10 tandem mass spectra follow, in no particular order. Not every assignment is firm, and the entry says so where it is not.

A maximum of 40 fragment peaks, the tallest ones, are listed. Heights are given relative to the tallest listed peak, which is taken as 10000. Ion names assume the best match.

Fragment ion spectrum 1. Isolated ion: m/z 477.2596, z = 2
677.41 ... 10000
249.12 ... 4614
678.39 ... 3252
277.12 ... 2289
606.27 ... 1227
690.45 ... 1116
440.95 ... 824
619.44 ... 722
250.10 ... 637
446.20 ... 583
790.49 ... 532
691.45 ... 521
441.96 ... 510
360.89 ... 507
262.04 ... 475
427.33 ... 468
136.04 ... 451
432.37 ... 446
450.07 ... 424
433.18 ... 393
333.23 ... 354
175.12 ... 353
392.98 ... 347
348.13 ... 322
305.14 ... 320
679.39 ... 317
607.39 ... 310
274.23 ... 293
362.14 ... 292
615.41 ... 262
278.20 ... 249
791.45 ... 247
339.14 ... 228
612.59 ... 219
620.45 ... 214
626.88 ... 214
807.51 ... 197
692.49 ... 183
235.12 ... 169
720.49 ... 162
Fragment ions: 249.12 -> a2, 277.12 -> b2, 339.14 -> y6++, 348.13 -> b3, 446.20 -> y4, 606.27 -> y5, 607.39 -> y5 isotope, 677.41 -> y6, 678.39 -> y6 isotope, 790.49 -> y7, 791.45 -> y7 isotope, 807.51 -> b7
Best hit: YLAC(cam)SVLK (confidence 85%)

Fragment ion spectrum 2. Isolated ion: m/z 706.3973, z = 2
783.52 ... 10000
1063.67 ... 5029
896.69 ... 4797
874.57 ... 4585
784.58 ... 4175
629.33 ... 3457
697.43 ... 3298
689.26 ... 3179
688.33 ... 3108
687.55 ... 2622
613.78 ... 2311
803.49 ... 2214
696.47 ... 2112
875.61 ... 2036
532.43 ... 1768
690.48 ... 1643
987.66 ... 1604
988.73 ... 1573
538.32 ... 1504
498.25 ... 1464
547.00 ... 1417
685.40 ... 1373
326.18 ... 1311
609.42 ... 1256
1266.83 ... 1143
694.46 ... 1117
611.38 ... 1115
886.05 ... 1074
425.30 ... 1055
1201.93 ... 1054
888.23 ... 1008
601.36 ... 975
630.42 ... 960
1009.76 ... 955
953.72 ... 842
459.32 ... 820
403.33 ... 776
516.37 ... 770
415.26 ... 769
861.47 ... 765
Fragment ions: 403.33 -> b3, 459.32 -> y4, 498.25 -> b4-H2O, 516.37 -> b4, 547.00 -> y10-H2O++, 601.36 -> a5, 611.38 -> b5-H2O, 613.78 -> y11++, 629.33 -> b5, 630.42 -> b5 isotope, 697.43 -> parent-H2O++, 783.52 -> y7, 784.58 -> y7 isotope, 896.69 -> y8, 953.72 -> b8, 1009.76 -> y9
Best hit: WDTILPQVAQLK (confidence 55%)

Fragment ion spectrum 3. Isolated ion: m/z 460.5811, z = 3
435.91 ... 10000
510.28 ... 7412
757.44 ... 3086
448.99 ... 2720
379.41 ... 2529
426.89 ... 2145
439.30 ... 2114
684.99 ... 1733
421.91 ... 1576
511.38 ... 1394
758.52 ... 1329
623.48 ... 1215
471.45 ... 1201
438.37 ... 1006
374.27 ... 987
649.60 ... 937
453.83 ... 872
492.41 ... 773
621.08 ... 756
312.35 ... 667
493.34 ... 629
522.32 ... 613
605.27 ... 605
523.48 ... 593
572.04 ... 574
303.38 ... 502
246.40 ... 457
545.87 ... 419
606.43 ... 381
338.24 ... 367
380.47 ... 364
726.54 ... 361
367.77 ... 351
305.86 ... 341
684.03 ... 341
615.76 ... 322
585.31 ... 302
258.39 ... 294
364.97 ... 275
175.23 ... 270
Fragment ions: none
Best hit: no reliable match

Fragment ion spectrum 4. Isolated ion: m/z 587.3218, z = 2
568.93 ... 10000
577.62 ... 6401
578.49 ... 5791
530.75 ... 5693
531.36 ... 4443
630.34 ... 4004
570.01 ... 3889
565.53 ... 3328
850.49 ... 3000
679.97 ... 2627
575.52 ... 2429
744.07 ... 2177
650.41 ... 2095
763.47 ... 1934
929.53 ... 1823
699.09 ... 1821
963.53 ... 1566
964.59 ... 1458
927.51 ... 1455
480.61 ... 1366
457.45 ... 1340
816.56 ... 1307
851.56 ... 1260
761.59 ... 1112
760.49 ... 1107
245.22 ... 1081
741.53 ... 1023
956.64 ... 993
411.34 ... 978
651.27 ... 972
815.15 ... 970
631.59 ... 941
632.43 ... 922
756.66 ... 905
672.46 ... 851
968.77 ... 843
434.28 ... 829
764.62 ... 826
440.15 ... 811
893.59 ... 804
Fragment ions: 411.34 -> b4, 434.28 -> y4, 530.75 -> y10++, 650.41 -> y6, 651.27 -> y6 isotope, 763.47 -> y7, 764.62 -> y7 isotope, 850.49 -> y8, 851.56 -> y8 isotope, 956.64 -> b9, 963.53 -> y9
Best hit: LPLSLSESEAK (confidence 98%)

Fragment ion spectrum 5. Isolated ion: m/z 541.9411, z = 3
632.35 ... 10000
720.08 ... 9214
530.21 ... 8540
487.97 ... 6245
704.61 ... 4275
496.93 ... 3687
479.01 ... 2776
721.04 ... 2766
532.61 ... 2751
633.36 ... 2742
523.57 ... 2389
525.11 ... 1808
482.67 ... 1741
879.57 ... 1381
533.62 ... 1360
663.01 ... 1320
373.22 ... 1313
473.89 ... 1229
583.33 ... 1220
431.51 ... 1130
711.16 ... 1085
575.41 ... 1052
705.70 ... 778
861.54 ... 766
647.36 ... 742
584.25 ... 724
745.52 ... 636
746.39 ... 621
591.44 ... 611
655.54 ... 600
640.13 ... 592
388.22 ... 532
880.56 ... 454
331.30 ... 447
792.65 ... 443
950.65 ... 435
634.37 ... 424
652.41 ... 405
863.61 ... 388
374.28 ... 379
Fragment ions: 331.30 -> y3, 373.22 -> y7++, 431.51 -> b8-H2O++, 473.89 -> y9++, 487.97 -> b9-H2O++, 496.93 -> b9++, 575.41 -> y5, 632.35 -> y6, 633.36 -> y6 isotope, 647.36 -> b12++, 745.52 -> y7, 792.65 -> b7, 861.54 -> b8-H2O, 879.57 -> b8, 880.56 -> b8 isotope
Best hit: ELHLQGNSIGDEGVR (confidence 85%)

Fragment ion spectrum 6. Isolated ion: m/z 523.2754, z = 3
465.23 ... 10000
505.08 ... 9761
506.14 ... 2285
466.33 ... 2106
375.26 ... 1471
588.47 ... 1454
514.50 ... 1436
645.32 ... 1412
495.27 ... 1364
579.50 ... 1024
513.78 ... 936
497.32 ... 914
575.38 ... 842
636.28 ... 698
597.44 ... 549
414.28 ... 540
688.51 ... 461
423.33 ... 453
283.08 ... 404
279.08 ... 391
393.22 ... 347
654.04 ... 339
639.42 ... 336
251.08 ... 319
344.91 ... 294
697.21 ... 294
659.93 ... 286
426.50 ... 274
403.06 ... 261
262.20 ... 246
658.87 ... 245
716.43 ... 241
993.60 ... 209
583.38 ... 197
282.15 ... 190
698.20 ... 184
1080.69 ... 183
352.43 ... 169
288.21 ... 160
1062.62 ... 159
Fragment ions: 251.08 -> a2, 262.20 -> y2, 279.08 -> b2, 344.91 -> y6++, 375.26 -> y3, 393.22 -> y10+++, 497.32 -> b8++, 575.38 -> y5, 597.44 -> b10++, 645.32 -> y11++ or b11-H2O++, 654.04 -> b11++, 688.51 -> y6, 993.60 -> b8
Best hit: DYLSHYTLSIISR (confidence 98%)

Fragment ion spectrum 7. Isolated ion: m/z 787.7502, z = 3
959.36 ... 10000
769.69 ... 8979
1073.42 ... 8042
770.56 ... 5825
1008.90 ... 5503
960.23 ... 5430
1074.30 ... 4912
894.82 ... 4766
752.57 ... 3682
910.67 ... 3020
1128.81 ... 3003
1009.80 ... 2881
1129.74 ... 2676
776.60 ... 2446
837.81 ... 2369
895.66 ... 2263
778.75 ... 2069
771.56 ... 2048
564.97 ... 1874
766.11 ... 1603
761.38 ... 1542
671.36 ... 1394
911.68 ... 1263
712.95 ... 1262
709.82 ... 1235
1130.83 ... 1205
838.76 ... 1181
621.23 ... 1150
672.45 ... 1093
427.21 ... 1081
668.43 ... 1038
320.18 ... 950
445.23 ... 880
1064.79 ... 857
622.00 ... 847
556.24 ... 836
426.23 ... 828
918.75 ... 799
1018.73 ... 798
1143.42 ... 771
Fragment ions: 427.21 -> b4-H2O, 445.23 -> b4, 564.97 -> y10++, 621.23 -> y11++, 671.36 -> y12++ or b6-NH3, 752.57 -> y13++, 837.81 -> y15++, 894.82 -> y16++, 959.36 -> y17++, 1008.90 -> y18++, 1073.42 -> y19++, 1128.81 -> y10 or y20-H2O++
Best hit: SEEVENIGYVIPTTVVSHFLK (confidence 90%)

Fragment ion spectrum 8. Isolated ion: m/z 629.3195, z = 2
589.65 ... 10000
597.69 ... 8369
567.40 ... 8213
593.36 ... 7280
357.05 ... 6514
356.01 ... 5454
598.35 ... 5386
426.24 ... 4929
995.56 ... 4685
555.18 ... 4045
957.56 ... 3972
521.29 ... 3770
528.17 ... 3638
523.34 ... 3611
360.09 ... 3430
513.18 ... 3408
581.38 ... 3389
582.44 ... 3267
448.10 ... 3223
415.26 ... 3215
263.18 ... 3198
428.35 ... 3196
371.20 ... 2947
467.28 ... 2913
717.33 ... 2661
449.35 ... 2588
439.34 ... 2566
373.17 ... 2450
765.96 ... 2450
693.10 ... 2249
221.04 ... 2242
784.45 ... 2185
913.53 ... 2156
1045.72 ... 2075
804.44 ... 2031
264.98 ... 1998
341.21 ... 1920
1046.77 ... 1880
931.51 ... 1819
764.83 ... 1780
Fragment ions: none
Best hit: unknown

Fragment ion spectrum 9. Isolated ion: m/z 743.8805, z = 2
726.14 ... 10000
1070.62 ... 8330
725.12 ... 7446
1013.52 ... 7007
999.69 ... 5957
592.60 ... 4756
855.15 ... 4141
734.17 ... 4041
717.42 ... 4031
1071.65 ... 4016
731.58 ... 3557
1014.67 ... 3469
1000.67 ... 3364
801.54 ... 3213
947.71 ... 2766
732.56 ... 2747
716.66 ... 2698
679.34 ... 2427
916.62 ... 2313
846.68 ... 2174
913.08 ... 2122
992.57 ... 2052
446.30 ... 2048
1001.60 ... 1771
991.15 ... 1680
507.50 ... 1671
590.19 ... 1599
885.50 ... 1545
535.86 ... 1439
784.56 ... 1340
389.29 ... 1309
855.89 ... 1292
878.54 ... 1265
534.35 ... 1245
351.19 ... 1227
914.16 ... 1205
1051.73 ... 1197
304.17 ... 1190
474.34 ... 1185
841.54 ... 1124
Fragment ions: 304.17 -> b3, 389.29 -> a4, 446.30 -> a5, 474.34 -> b5, 507.50 -> y11++, 535.86 -> y12++, 590.19 -> y6, 592.60 -> y13++, 784.56 -> y9-NH3, 801.54 -> y9, 916.62 -> y10, 1013.52 -> y11, 1014.67 -> y11 isotope, 1070.62 -> y12, 1071.65 -> y12 isotope
Best hit: FGVLGPDGGPGEGLSK (confidence 90%)

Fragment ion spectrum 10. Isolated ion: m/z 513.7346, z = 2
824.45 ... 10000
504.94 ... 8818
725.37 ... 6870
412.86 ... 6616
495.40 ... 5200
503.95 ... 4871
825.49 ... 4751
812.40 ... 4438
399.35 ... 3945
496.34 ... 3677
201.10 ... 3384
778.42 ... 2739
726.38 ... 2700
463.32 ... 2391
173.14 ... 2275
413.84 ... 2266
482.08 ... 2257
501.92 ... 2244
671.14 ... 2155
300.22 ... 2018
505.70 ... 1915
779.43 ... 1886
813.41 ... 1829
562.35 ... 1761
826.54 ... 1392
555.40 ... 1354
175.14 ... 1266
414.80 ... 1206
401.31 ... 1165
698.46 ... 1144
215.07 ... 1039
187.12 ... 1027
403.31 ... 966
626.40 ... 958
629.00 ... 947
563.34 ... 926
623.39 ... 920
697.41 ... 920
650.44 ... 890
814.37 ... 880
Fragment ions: none
Best hit: no reliable match

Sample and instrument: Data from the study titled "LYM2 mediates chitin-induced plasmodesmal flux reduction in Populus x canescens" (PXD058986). Source species: Populus tremula x Populus alba. The study asks whether poplar LYM2 paralogs and PcLYM2-2 splice variants are made as proteins and bind chitin. Leaf protein extracts of soil-grown grey poplar were enriched on chitin magnetic beads, and the pull-downs were separated by SDS-PAGE, digested in-gel and analysed by LC-MS/MS; there is no control group. The sample was digested using trypsin. Data acquired on LTQ Orbitrap Velos. Fragment m/z values are accurate only to about 0.5.